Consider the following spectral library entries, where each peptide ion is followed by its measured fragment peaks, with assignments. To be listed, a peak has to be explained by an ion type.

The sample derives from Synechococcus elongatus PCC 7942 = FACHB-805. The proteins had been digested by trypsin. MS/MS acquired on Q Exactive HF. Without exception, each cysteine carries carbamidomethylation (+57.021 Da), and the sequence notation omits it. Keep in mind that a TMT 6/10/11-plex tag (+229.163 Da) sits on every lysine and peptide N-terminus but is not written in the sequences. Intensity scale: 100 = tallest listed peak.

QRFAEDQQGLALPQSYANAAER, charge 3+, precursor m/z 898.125
136.076	7	immonium Y
158.093	3	y1-NH3+
171.113	3	int. GL
175.119	24	y1+
186.087	3	int. QG
198.124	6	int. PQ-CO
226.119	19	int. PQ
230.170	9	whole tag
295.140	3	int. PQS-H2O
313.151	8	int. PQS
375.199	3	y3+
431.243	6	b5++
446.236	5	y4+
488.756	64	b6++
543.252	3	y5-NH3+
545.253	3	y10-NH3++
552.786	9	b7++
553.765	6	y10++
560.279	5	y5+
616.815	22	b8++
631.319	11	y6+
636.813	7	b9-NH3++
645.326	81	b9++
693.355	5	b10-NH3++
701.868	52	b10++
715.413	3	b4-NH3+
728.874	4	b11-NH3++
737.386	48	b11++
793.928	7	b12++
794.379	9	y7+
844.452	3	b5-NH3+
861.477	4	b5+
881.411	28	y8+
959.479	5	b6-NH3+
976.505	20	b6+
992.444	6	y9-NH3+
1009.470	11	y9+
1089.498	6	y10-NH3+
1104.565	5	b7+
1106.523	100	y10+
1219.608	12	y11+
1289.645	9	b9+
1290.646	17	y12+
1374.735	4	a10+
1402.731	3	b10+
1403.732	4	y13+
1445.770	7	a11+
1460.750	4	y14+
1473.766	7	b11+
1558.856	9	a12+
1586.850	4	b12+
Estimated confidence: 0.99

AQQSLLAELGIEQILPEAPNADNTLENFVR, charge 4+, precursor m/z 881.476
120.081	31	immonium F
175.119	39	y1+
230.170	52	whole tag
283.140	15	int. APN
298.140	50	int. PEA
300.156	14	int. ELG
371.193	28	int. IEQ
535.299	30	y4+
557.325	19	b3+
626.345	17	b4-H2O+
644.357	37	b4+
664.342	29	y5+
695.341	17	y12++
757.441	100	b5+
777.425	24	y6+
870.525	62	b6+
878.474	17	y7+
941.561	39	b7+
992.516	39	y8+
1070.605	71	b8+
1107.543	24	y9+
1178.580	22	y10+
1183.689	21	b9+
1240.711	29	b10+
1389.676	53	y12+
1686.810	30	y15+
Estimated confidence: 0.99